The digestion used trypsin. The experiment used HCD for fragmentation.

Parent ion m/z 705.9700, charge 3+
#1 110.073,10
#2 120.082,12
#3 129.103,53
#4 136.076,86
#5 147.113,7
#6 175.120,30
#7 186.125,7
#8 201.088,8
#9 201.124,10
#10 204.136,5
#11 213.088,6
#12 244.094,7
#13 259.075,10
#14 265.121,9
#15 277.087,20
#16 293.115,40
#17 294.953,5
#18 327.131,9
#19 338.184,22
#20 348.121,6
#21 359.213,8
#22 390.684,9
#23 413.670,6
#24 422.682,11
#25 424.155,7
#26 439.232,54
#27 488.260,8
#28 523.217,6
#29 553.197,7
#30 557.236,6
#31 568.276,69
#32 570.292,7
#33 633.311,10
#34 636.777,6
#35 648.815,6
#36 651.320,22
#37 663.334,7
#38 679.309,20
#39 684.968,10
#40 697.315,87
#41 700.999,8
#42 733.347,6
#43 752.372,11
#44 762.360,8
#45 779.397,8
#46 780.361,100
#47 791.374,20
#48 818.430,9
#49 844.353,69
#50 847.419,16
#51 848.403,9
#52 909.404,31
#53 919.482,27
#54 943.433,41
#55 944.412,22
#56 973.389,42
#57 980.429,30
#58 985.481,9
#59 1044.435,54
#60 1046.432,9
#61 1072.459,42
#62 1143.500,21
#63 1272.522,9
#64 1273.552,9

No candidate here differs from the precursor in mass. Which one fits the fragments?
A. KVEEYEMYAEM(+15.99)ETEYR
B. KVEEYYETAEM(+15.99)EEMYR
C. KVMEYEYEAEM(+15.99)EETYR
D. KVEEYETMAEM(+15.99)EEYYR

Candidate C: KVMEYEYEAEM(+15.99)EETYR. b and y ions matched: 13 for A, 2 for B, 18 for C and 2 for D.

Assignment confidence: very high
Peak annotations: 175.120 (y1) | 338.184 (y2) | 439.232 (y3) | 568.276 (y4) | 697.315 (y5) | 844.353 (y6) | 422.682 (y6++) | 973.389 (y7) | 1044.435 (y8) | 359.213 (b3) | 488.260 (b4) | 651.320 (b5) | 780.361 (b6) | 390.684 (b6++) | 943.433 (b7) | 1072.459 (b8) | 1143.500 (b9) | 636.777 (b10++) | 679.309 (y5-H2O) | 413.670 (y6-H2O++) | 909.404 (y7-CH4SO) | 633.311 (b5-H2O) | 762.360 (b6-H2O) | 752.372 (a6) | 201.088 (int(EA)) | 259.075 (int(EM(+15.99)-H2O)) | 265.121 (int(TY)) | 277.087 (int(EM(+15.99))) | 293.115 (int(EY)) | 348.121 (int(AEM(+15.99))) | 424.155 (int(MEY)) | 553.197 (int(MEYE)) | 136.076 (imm Y)